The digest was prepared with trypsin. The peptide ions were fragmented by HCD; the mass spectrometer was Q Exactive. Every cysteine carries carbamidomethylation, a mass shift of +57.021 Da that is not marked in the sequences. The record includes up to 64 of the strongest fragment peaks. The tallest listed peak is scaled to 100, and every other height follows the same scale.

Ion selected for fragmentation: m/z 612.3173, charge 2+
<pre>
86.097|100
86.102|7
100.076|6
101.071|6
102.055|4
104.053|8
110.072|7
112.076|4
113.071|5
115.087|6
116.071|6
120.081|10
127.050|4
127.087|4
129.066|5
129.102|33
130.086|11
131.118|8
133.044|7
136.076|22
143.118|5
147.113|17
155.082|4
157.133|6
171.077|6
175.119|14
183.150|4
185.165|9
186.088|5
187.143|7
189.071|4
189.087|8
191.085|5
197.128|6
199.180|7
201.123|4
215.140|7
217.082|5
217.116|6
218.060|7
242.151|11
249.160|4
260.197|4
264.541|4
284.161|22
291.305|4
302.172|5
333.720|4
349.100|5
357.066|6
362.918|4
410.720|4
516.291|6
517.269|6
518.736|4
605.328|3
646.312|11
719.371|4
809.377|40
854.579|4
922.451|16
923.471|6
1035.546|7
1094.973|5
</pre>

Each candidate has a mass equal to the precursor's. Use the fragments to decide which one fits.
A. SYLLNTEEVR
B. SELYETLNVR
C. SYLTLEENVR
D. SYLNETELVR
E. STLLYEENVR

Best fit: E
b and y ion matches: 1 for A, 2 for B, 3 for C, 1 for D and 8 for E.

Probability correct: 99%
Peak labels:
86.097 imm L/I
102.055 imm E
136.076 imm Y
171.077 b2-H2O
175.119 y1
187.143 int TL-CO
189.087 b2
197.128 int TL-H2O
215.140 int TL
284.161 b3-H2O
302.172 b3
517.269 y4
646.312 y5
809.377 y6
922.451 y7
1035.546 y8